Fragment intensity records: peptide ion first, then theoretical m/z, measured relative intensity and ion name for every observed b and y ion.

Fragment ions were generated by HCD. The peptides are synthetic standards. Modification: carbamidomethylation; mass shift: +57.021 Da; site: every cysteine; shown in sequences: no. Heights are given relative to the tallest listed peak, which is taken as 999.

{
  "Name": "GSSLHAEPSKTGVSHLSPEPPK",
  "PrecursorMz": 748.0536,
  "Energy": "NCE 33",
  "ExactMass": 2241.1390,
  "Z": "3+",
  "x": [147.113, 244.166, 341.218, 482.236, 553.273, 567.314, 654.346, 682.315, 738.365, 767.430, 780.923, 794.908, 838.424, 866.400, 880.963, 886.950, 949.492, 951.471, 991.521, 994.495, 1147.611, 1248.658, 1338.665],
  "intensity": [110, 360, 999, 180, 180, 110, 160, 290, 80, 120, 230, 120, 190, 60, 160, 40, 90, 330, 160, 100, 50, 70, 40],
  "annotation": ["y_1", "y_2", "y_3", "b_5", "b_6", "y_5", "y_6", "b_7", "b_15 2+", "y_7", "y_15 2+", "b_16 2+", "b_17 2+", "b_9", "y_17 2+", "b_18 2+", "y_18 2+", "b_19 2+", "y_9", "b_10", "y_11", "y_12", "b_14"]
}

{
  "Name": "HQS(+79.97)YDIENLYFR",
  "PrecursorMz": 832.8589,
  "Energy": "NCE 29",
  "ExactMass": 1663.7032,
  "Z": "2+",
  "x": [175.119, 266.125, 322.187, 433.123, 485.251, 598.335, 711.213, 712.378, 841.420, 953.340, 954.504, 1069.531, 1180.467, 1232.595, 1399.593],
  "intensity": [160, 999, 140, 70, 190, 90, 170, 220, 270, 70, 280, 260, 80, 270, 250],
  "annotation": ["y_1", "b_2", "y_2", "b_3", "y_3", "y_4", "b_5", "y_5", "y_6", "b_7", "y_7", "y_8", "b_9", "y_9", "y_10"]
}

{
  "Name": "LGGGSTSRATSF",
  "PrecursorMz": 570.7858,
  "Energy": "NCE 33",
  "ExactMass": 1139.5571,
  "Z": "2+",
  "x": [166.086, 171.113, 228.134, 253.118, 285.156, 372.188, 385.196, 428.712, 444.730, 457.222, 485.733, 488.246, 514.244, 581.304, 668.336, 716.369, 769.384, 787.406, 856.416, 888.453, 913.437, 970.459, 975.485, 1027.480],
  "intensity": [340, 470, 150, 400, 70, 20, 20, 10, 20, 10, 10, 10, 20, 60, 210, 40, 290, 60, 190, 150, 180, 529, 60, 999],
  "annotation": ["y_1", "b_2", "b_3", "y_2", "b_4", "b_5", "y_7 2+", "y_8 2+", "b_10 2+", "y_9 2+", "y_10 2+", "b_11 2+", "y_11 2+", "y_5", "y_6", "b_8", "y_7", "b_9", "y_8", "b_10", "y_9", "y_10", "b_11", "y_11"]
}

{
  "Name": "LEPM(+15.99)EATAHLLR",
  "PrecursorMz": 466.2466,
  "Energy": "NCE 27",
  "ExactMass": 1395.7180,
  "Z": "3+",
  "x": [175.119, 243.134, 269.677, 288.203, 391.238, 401.287, 455.759, 529.277, 538.346, 577.803, 609.383, 710.431, 781.468, 910.510, 1057.546],
  "intensity": [21, 213, 21, 21, 21, 43, 32, 96, 32, 999, 32, 43, 43, 85, 11],
  "annotation": ["y_1", "b_2", "y_4 2+", "y_2", "y_7 2+", "y_3", "y_8 2+", "y_9 2+", "y_4", "y_10 2+", "y_5", "y_6", "y_7", "y_8", "y_9"]
}

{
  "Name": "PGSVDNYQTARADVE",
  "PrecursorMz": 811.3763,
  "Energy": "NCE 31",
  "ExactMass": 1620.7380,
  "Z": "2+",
  "x": [148.060, 155.081, 242.114, 341.182, 456.209, 589.294, 595.283, 660.331, 688.315, 690.823, 737.850, 761.379, 889.437, 1052.501, 1166.544, 1281.571, 1380.639, 1467.671, 1524.693],
  "intensity": [200, 480, 729, 260, 869, 160, 190, 320, 999, 430, 450, 619, 539, 609, 959, 979, 280, 190, 270],
  "annotation": ["y_1", "b_2", "b_3", "b_4", "b_5", "y_5", "b_11 2+", "y_6", "b_13 2+", "y_12 2+", "b_14 2+", "y_7", "y_8", "y_9", "y_10", "y_11", "y_12", "y_13", "y_14"]
}

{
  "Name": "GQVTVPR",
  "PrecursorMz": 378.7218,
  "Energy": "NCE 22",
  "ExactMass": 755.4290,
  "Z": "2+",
  "x": [175.119, 186.087, 272.172, 285.156, 286.182, 371.240, 386.203, 472.288, 571.356],
  "intensity": [20, 739, 180, 120, 30, 130, 20, 909, 999],
  "annotation": ["y_1", "b_2", "y_2", "b_3", "y_5 2+", "y_3", "b_4", "y_4", "y_5"]
}